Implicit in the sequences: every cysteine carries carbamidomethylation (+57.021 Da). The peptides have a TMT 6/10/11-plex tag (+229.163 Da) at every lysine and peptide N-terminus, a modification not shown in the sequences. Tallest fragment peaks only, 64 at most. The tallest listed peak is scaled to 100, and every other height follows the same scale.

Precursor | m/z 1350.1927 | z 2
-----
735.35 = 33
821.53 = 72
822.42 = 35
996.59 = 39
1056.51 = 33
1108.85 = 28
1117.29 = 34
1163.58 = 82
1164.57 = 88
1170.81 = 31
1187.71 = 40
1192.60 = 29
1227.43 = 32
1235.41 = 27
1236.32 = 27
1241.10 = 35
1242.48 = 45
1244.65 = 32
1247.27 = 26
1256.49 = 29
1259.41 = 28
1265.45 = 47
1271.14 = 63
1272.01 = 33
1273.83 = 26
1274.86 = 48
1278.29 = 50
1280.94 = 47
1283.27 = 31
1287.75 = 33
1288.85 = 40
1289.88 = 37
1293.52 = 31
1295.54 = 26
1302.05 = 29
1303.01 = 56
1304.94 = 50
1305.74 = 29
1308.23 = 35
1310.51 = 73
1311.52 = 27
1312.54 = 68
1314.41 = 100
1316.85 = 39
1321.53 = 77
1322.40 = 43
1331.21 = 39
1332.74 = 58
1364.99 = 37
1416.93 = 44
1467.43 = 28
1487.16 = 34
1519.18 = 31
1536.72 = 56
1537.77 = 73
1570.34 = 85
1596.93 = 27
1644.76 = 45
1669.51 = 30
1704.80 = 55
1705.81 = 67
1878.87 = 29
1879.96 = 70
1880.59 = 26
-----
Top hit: YILSDSSPAPEFPLAYLTSENR (60%)
Precursor neutral mass: 2698.371 Da
Peaks accounted for:
* 821.53 = b5+
* 822.42 = b5+ 13C
* 1163.58 = y10+ or b9+
* 1310.51 = y11+
* 1311.52 = y11+ 13C
* 1536.72 = y13+
* 1704.80 = y15+
* 1705.81 = y15+ 13C
* 1878.87 = y17+

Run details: Sample organism: Homo sapiens. Sample details: fraction: 17. The enzyme used for digestion was trypsin. MS instrument: Orbitrap Fusion Lumos | fragmentation: CID. Expect fragment mass errors of up to 0.5 m/z.